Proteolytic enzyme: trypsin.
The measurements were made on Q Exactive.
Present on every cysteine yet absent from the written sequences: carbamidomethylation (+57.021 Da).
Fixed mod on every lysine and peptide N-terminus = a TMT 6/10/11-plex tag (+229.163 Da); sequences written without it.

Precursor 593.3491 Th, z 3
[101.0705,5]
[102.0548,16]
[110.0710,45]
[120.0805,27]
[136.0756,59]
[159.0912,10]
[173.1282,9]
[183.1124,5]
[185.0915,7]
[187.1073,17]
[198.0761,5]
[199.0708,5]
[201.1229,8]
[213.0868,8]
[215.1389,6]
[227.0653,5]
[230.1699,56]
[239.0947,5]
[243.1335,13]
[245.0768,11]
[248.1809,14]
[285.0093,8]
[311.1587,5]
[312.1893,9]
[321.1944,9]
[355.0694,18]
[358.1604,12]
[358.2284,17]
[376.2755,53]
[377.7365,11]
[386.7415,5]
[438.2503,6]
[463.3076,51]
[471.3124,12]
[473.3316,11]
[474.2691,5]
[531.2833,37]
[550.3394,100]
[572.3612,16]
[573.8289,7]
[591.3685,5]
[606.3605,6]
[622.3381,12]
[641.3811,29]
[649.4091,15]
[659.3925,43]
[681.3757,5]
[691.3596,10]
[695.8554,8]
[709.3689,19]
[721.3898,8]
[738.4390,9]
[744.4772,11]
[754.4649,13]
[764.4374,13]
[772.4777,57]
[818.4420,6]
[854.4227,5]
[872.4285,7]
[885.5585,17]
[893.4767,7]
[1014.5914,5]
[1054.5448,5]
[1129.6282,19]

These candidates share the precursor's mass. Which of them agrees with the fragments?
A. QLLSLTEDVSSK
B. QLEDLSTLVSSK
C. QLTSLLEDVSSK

Select C (QLTSLLEDVSSK). The counts of b and y ions that match are 11 for A, 7 for B and 13 for C.

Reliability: almost certain
Marked peaks:
101.0705 → immonium Q
102.0548 → immonium E
173.1282 → int SL-CO
183.1124 → int SL-H2O
187.1073 → int VS
201.1229 → int SL
215.1389 → int LT
227.0653 → int ED-H2O
230.1699 → whole tag
243.1335 → int LE
245.0768 → int ED
358.1604 → int LED
358.2284 → b1
376.2755 → y1
463.3076 → y2
471.3124 → b2
550.3394 → y3
572.3612 → b3
641.3811 → b4-H2O
649.4091 → y4
659.3925 → b4
744.4772 → a5
754.4649 → b5-H2O
764.4374 → y5
772.4777 → b5
885.5585 → b6
893.4767 → y6
1129.6282 → b8